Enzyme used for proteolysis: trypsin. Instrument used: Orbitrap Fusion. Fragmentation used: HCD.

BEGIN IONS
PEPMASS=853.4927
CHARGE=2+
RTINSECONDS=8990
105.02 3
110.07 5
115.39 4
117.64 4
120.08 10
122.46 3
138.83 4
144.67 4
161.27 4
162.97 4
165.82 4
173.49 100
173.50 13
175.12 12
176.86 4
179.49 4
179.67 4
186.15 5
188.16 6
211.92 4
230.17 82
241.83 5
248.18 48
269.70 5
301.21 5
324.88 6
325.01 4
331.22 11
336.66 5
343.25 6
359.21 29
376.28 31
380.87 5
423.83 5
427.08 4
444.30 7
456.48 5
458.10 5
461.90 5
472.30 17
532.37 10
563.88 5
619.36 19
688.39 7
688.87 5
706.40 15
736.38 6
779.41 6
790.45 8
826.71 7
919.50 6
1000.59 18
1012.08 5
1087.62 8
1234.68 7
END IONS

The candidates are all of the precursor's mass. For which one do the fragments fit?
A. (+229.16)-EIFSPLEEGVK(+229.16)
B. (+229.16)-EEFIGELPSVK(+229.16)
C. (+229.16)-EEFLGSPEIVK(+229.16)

A, which is (+229.16)-EIFSPLEEGVK(+229.16).

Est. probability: 0.99
Matched peaks:
imm(F) 120.08
cleaved tag 230.17
a1 331.22
b1 359.21
y1 376.28
a2 444.30
b2 472.30
y3 532.37
b3 619.36
b4-H2O 688.39
b4 706.40
y5 790.45
y7 1000.59
y8 1087.62
y9 1234.68